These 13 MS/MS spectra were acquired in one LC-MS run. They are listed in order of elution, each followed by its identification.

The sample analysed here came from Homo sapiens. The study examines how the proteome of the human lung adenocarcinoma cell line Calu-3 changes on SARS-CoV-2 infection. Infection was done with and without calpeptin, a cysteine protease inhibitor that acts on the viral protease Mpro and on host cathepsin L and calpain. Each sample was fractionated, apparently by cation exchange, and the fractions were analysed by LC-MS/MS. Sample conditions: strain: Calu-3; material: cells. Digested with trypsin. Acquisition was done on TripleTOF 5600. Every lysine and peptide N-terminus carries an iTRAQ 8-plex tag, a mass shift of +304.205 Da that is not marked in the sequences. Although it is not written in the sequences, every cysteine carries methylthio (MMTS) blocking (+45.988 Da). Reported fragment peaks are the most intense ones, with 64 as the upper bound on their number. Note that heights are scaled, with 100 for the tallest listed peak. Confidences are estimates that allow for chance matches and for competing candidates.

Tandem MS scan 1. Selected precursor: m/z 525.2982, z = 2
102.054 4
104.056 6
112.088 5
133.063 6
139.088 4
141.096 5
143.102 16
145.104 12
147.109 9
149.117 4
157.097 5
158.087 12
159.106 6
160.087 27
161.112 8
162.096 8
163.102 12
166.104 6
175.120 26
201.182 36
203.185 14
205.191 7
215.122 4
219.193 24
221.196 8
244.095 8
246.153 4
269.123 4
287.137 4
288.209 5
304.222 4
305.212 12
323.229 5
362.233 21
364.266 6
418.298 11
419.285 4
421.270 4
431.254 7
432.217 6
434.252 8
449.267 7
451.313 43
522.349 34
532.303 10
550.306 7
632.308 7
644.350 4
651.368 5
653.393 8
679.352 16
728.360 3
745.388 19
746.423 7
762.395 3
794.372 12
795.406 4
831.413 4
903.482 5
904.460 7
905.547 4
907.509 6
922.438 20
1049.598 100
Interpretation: LAEGAER, 85%
Mods: only the fixed ones
Explained intensity: 25%
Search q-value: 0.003
Order not shown by the fragments: A2-E3, G4-A5
Fragment matches:
mz,ion
102.054,immonium E
112.088,immonium R-NH3
175.120,y1+
287.137,y2-NH3+
305.212,intact tag
418.298,b1+
432.217,y4+
632.308,y6+
746.423,b5+
1049.598,precursor+

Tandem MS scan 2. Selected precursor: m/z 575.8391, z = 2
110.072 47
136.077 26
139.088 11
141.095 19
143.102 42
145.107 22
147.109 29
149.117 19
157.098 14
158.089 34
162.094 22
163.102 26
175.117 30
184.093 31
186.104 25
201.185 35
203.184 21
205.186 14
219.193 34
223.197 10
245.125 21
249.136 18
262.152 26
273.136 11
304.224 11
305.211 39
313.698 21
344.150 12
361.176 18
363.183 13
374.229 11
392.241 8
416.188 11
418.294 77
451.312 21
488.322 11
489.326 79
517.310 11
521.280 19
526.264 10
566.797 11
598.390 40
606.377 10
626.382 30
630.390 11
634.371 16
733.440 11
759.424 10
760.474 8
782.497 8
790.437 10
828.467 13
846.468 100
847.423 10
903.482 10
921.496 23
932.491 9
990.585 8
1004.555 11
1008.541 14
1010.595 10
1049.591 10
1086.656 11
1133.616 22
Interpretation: SEIVGVSR, 90%
Mods: only the fixed ones
Explained intensity: 18%
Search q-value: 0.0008
Order not shown by the fragments: G5-V6
Fragment matches:
mz,ion
158.089,y1-NH3+
175.117,y1+
245.125,y2-NH3+
262.152,y2+
305.211,intact tag
392.241,b1+
517.310,y5+
521.280,b2+
606.377,a3+
630.390,y6+
634.371,b3+
733.440,b4+
759.424,y7+

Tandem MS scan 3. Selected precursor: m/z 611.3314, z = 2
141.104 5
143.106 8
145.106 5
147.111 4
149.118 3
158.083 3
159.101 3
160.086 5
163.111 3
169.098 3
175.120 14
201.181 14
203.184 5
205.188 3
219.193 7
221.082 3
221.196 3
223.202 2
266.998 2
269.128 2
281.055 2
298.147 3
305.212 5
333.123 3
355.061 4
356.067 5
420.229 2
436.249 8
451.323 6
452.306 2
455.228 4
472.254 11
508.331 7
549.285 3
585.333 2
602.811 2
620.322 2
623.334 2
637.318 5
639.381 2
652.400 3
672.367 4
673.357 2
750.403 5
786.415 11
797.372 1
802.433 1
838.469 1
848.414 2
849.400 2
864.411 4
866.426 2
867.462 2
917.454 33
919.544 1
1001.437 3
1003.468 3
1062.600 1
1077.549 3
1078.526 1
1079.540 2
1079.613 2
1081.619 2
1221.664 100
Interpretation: MNSLPAER, 99%
Mods: only the fixed ones
Explained intensity: 19%
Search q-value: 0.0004
Order not shown by the fragments: P5-E7
Fragment matches:
mz,ion
175.120,y1+
305.212,intact tag
436.249,b1+
455.228,y4-NH3+
472.254,y4+
585.333,y5+
602.811,precursor-NH3++
637.318,b3+
672.367,y6+
750.403,b4+
786.415,y7+

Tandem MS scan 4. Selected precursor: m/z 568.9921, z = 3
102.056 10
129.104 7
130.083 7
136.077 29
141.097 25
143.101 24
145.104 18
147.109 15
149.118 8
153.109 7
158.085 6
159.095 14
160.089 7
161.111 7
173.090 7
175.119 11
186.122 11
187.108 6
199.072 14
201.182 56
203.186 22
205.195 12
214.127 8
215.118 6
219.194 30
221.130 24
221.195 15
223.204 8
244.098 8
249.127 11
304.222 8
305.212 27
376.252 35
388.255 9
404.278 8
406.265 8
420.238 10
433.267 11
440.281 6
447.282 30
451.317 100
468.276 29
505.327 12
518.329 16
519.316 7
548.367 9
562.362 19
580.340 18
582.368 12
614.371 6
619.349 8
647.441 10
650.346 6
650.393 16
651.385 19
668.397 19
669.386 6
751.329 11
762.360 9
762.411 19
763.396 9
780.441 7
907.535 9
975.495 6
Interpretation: YISIGSEAEK, 98%
Mods: only the fixed ones
Explained intensity: 24%
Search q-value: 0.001
Order not shown by the fragments: I2-S3, I4-S6, E7-E9
Fragment matches:
mz,ion
102.056,immonium E
136.077,immonium Y
305.212,intact tag
440.281,a1+
451.317,y1+
468.276,b1+
619.349,y9++
668.397,b3+
780.441,y4+

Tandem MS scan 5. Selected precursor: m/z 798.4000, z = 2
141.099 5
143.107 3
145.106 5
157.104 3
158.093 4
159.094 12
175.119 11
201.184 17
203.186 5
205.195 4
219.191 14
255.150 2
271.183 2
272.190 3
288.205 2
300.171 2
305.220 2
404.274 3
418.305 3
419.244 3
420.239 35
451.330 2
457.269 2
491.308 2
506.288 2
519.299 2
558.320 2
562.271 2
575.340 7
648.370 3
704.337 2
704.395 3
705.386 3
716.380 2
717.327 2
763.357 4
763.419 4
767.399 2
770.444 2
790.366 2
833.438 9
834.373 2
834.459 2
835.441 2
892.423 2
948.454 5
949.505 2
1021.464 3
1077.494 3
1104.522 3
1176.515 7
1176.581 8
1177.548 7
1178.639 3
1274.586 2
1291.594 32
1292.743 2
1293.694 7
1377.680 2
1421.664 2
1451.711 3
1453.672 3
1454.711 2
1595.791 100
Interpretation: DVEDEETWIR, 99%
Mods: only the fixed ones
Explained intensity: 48%
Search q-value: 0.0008
Order not shown by the fragments: D4-E5, T7-W8
Fragment matches:
mz,ion
158.093,y1-NH3+
159.094,immonium W
175.119,y1+
288.205,y2+
420.239,b1+
491.308,a2+
519.299,b2+
575.340,y4+
892.423,b5+
948.454,y7+
1021.464,b6+
1077.494,y8+
1104.522,b7-H2O+
1421.664,b9+
1595.791,precursor+

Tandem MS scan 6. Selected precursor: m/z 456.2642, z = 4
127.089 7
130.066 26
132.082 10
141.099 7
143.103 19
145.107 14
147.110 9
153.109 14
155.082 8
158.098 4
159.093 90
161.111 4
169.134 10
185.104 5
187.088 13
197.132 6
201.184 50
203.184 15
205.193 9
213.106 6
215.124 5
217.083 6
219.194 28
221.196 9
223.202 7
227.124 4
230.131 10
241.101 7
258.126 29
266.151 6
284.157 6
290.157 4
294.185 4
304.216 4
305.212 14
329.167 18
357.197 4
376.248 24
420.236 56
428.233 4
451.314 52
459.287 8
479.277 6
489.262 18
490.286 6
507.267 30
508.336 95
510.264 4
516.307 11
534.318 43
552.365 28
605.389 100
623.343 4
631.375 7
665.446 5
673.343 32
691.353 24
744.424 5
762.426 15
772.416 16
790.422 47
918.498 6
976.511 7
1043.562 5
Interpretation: DSPSVWAAVPGK, 99%
Mods: only the fixed ones
Explained intensity: 54%
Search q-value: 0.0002
Order not shown by the fragments: P3-S4, A7-V9
Fragment matches:
mz,ion
155.082,internal PG
159.093,immonium W
266.151,internal PSV-H2O
284.157,internal PSV
305.212,intact tag
420.236,b1+
451.314,y1+
479.277,a2+
489.262,b2-H2O+
507.267,b2+
508.336,y2+
605.389,y3+
673.343,b4-H2O+
691.353,b4+
762.426,a5+
772.416,b5-H2O+
790.422,b5+
976.511,b6+

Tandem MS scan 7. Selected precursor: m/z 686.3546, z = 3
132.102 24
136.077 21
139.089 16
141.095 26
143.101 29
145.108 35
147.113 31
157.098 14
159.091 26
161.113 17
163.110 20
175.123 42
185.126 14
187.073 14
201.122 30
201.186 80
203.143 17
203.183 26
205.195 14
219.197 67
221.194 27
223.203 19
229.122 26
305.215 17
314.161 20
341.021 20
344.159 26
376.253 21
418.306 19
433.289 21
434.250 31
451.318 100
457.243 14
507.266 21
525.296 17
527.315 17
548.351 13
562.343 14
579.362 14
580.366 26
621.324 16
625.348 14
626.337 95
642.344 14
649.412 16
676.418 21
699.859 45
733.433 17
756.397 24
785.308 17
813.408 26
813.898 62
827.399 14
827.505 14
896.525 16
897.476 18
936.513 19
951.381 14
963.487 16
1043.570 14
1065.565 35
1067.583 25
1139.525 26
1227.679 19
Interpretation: SDNKDDDIDIDAI, 90%
Mods: only the fixed ones
Explained intensity: 17%
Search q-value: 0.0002
Order not shown by the fragments: S1-D2, I10-D11
Fragment matches:
mz,ion
132.102,y1+
203.143,y2+
305.215,intact tag
507.266,b2+
527.315,b4++
621.324,b3+
642.344,b6++
699.859,b7++
756.397,b8++
813.898,b9++
963.487,b12++

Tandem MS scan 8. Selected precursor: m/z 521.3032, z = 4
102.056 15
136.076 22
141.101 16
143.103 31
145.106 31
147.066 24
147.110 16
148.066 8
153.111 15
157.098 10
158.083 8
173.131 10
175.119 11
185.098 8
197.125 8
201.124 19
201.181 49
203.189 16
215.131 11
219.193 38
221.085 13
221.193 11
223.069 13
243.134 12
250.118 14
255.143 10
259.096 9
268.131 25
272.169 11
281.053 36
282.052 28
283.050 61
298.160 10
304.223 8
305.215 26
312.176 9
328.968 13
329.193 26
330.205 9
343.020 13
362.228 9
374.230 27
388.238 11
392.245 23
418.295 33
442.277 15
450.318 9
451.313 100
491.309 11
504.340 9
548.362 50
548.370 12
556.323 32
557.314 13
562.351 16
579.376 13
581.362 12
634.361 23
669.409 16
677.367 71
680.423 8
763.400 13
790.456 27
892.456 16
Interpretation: SVGELPSTVESLQK, 90%
Mods: only the fixed ones
Explained intensity: 21%
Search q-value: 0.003
Order not shown by the fragments: G3-E4, P6-L12
Fragment matches:
mz,ion
102.056,immonium E
392.245,b1+
451.313,y1+
491.309,b2+
562.351,y2-NH3+
579.376,y2+
677.367,b4+
790.456,b5+

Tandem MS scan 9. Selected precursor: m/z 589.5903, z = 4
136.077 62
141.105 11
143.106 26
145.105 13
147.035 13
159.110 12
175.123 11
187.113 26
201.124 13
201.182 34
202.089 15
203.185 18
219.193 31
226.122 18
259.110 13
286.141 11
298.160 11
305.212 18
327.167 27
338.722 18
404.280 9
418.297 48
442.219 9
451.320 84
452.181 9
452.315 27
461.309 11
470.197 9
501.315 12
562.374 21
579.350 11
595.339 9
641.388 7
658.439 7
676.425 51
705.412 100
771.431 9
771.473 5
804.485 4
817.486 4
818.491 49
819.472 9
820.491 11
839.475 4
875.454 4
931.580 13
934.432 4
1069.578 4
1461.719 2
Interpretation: ITADLLSNGIDVYPQK, 90%
Mods: only the fixed ones
Explained intensity: 49%
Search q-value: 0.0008
Order not shown by the fragments: T2-D4, S7-Y13, P14-Q15
Fragment matches:
mz,ion
136.077,immonium Y
201.124,internal LS
286.141,internal GID
305.212,intact tag
338.722,y3++
418.297,b1+
451.320,y1+
676.425,y3+
705.412,b4+
818.491,b5+
931.580,b6+

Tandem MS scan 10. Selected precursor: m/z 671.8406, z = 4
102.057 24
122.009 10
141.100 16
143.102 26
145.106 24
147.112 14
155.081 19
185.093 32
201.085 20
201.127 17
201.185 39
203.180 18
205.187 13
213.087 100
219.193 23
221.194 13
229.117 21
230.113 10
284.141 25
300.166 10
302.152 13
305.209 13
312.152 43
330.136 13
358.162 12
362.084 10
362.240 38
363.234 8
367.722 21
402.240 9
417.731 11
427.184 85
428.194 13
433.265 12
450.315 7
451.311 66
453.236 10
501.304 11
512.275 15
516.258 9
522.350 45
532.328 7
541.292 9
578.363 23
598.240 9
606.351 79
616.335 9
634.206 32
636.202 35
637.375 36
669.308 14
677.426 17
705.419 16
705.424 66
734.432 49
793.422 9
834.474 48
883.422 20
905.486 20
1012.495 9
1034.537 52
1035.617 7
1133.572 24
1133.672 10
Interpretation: GPFVEAEVPDVDLECPDAK, 99%
Mods: only the fixed ones
Explained intensity: 43%
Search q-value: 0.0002
Order not shown by the fragments: P2-F3, V8-E14
Fragment matches:
mz,ion
305.209,intact tag
312.152,internal VPD
362.084,internal CPD
362.240,b1+
367.722,y4++
451.311,y1+
522.350,y2+
578.363,a3+
606.351,b3+
637.375,y3+
669.308,internal PDVDLE
677.426,a4+
705.424,b4+
734.432,y4+
834.474,b5+
883.422,y5+
905.486,b6+
1034.537,b7+

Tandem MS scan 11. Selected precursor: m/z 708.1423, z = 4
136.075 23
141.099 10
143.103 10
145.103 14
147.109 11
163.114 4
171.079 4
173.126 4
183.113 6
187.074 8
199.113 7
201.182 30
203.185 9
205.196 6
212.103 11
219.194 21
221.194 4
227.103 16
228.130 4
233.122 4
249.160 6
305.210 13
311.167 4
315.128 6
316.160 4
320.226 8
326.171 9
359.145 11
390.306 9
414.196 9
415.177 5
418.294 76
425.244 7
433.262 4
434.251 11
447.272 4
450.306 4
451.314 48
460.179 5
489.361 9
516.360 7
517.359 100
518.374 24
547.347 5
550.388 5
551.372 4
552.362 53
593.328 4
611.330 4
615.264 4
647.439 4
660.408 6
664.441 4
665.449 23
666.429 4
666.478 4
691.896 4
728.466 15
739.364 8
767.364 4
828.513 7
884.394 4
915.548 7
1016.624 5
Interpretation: LVPNM[+15.9949]TPEVVGEQVTSYLTK, 90%
Mods: oxidation on M5
Explained intensity: 57%
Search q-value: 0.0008
Order not shown by the fragments: P3-N4, M5-T15
Fragment matches:
mz,ion
136.075,immonium Y
212.103,internal PN
227.103,internal PE
305.210,intact tag
315.128,internal GEQ
326.171,internal PEV
390.306,a1+
414.196,internal VGEQ
418.294,b1+
451.314,y1+
489.361,a2+
517.359,b2+
552.362,y2+
647.439,y3-H2O+
665.449,y3+
728.466,b4+
828.513,y4+
915.548,y5+

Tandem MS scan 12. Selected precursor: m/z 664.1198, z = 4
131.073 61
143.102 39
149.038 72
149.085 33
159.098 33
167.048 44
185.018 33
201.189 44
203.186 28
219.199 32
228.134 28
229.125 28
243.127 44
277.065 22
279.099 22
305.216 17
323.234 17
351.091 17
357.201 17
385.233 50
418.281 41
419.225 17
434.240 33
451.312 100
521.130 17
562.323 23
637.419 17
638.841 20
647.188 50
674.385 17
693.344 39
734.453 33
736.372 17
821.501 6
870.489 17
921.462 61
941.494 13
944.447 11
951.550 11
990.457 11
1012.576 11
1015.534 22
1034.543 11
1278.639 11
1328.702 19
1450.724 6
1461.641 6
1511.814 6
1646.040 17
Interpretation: EQMIDLQNLLTTQSPSVK, 90%
Mods: only the fixed ones
Explained intensity: 19%
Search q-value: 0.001
Order not shown by the fragments: E1-Q2, I4-D5, Q7-Q13, S14-P15, S16-V17
Fragment matches:
mz,ion
451.312,y1+
562.323,b2+
637.419,y3+
693.344,b3+
821.501,y5+
921.462,b5+
1034.543,b6+

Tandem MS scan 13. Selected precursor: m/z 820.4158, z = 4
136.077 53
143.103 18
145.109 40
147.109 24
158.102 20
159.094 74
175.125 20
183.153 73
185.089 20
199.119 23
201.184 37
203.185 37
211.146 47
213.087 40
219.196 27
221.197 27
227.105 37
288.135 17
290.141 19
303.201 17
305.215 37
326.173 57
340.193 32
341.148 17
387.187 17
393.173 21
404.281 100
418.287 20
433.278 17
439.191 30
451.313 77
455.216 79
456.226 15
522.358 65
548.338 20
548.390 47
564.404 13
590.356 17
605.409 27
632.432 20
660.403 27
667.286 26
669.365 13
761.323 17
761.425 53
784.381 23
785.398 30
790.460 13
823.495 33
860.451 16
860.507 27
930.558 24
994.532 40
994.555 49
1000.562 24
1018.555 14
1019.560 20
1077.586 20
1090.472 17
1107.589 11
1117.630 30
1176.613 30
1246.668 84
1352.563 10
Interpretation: VWGNVGTVEWADPIEDPDPEVM[+15.9949]AK, 90%
Mods: oxidation on M22
Explained intensity: 40%
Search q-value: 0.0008
Order not shown by the fragments: G3-N4, G6-T7, W10-D18, P19-M22
Fragment matches:
mz,ion
159.094,immonium W
305.215,intact tag
326.173,internal DPI
387.187,internal GTVE
404.281,b1+
451.313,y1+
455.216,internal DPIE
522.358,y2+
590.356,b2+
761.425,b4+
860.507,b5+
930.558,y6-CH4SO+
994.555,y6+
1000.562,b7-H2O+
1018.555,b7+
1117.630,b8+
1246.668,b9+